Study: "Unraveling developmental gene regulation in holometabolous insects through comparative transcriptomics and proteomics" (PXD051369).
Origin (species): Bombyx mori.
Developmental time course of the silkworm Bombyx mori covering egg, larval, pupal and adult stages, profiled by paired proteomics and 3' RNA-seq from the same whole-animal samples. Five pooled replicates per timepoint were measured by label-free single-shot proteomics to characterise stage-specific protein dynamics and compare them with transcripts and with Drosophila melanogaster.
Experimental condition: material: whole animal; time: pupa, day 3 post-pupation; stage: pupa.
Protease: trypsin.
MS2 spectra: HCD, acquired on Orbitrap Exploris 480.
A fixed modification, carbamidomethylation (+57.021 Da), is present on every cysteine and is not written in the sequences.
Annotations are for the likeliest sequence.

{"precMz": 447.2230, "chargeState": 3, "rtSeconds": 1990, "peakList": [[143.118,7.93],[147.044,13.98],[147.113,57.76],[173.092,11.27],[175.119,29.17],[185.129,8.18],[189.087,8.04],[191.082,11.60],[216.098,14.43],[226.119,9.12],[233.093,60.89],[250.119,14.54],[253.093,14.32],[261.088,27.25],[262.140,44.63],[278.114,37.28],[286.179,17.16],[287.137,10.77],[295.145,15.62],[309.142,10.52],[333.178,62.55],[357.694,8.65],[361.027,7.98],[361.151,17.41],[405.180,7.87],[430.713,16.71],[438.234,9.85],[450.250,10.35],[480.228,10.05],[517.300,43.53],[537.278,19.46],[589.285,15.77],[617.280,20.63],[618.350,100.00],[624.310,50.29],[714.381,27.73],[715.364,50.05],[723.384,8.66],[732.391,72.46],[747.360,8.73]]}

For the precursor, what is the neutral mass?
1338.647 Da, the result of (m/z minus 1.00728) times 3.

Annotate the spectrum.
175.119 (y1) | 450.250 (y4) | 537.278 (y5) | 624.310 (y6) | 723.384 (y7) | 480.228 (b5) | 617.280 (b6) | 309.142 (b6^2+) | 589.285 (a6)

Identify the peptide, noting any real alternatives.
GGIHDHVSSGFAR - 0.99